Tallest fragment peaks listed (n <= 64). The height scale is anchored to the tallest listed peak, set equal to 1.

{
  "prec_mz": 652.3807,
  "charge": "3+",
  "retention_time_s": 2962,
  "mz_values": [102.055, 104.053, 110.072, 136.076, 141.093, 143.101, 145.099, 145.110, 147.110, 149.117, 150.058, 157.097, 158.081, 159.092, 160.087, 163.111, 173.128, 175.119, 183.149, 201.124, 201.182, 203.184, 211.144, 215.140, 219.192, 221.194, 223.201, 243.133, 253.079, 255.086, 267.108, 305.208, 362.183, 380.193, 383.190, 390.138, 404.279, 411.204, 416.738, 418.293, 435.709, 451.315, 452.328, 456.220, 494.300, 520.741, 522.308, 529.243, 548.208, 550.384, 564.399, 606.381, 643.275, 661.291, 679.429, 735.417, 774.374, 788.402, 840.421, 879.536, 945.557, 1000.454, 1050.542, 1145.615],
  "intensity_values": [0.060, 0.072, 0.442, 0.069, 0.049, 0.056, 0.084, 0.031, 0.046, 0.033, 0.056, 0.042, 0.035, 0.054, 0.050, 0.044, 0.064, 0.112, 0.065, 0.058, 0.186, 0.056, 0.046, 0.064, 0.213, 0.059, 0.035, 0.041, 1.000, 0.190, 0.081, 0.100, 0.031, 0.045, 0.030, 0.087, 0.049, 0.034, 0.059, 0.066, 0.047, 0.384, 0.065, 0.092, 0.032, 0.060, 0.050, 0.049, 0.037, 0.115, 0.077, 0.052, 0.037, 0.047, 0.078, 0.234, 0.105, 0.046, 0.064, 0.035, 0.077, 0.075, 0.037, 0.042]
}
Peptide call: (itraq8)-TSLEPLMSIEVK(itraq8)
Estimated probability: 99%
Also possible: none in contention
Precursor mass error: -3.5 ppm
Share of listed intensity explained: 19%
Bonds covered: 7 of 11
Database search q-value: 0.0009
Protein match: Cytochrome P450 2J3 (C7M84_007246, A0A423TCP3)
Taxon: Penaeus vannamei
Measured neutral mass: 1954.120 Da
Marked peaks:
imm. E 102.055
imm. M 104.053
y1 451.315
y2 550.384
b3 606.381
y3 679.429
b4 735.417
y5 879.536
b6 945.557
b8-H2O 1145.615

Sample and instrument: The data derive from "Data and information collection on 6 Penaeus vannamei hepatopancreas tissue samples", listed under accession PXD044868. In terms of species, the sample is from Penaeus vannamei. The sample: material: hepatopancreas; treatment: white spot syndrome virus infection; time: 12 h post infection. The digest was prepared with trypsin. Acquisition was done on Q Exactive HF.